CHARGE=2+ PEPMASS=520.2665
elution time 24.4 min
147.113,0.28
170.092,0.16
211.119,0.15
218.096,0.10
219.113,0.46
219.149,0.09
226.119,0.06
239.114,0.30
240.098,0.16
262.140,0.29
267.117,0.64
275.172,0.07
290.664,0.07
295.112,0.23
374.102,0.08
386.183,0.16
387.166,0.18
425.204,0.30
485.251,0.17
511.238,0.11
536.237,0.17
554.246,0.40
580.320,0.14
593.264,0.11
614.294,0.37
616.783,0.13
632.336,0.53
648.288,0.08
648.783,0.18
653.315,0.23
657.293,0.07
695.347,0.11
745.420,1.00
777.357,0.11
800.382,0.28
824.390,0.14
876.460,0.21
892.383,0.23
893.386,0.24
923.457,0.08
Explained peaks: y1 at 147.113; y2 at 275.172; y6 at 632.336; y7 at 745.420; y8 at 876.460; b2 at 295.112; b6-H2O at 648.288; a2 at 267.117
Peptide: YMIGNSVQK (99%)
Modifications: none
Calculated monoisotopic mass: 1038.5168 Da
Precursor error: +1.6 ppm
Share of listed intensity explained: 34%
Backbone bonds with an ion: 5 of 8
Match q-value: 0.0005
Measured neutral mass: 1038.518 Da
Residues whose order the peaks leave open: G4-V7
Another precursor seems to contribute: NMQDM[+15.9949]VEDYRNK (3+, m/z 520.23): y4 at 580.320; y5 at 695.347; y6 at 824.390; y7 at 923.457

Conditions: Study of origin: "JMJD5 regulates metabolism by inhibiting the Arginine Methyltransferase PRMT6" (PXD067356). Organisms in this study: Homo sapiens and Mus musculus. PAC digest on HILIC beads (KingFisher) with trypsin; nanoLC on 25 cm Aurora C18 column, 70 min gradient; Orbitrap Fusion Lumos, DIA mode (45 windows). Recorded for this sample: genotype: JMJD5 catalytically dead mutant. enzyme=trypsin. Fragmentation was carried out by HCD, with Orbitrap Fusion Lumos as the instrument.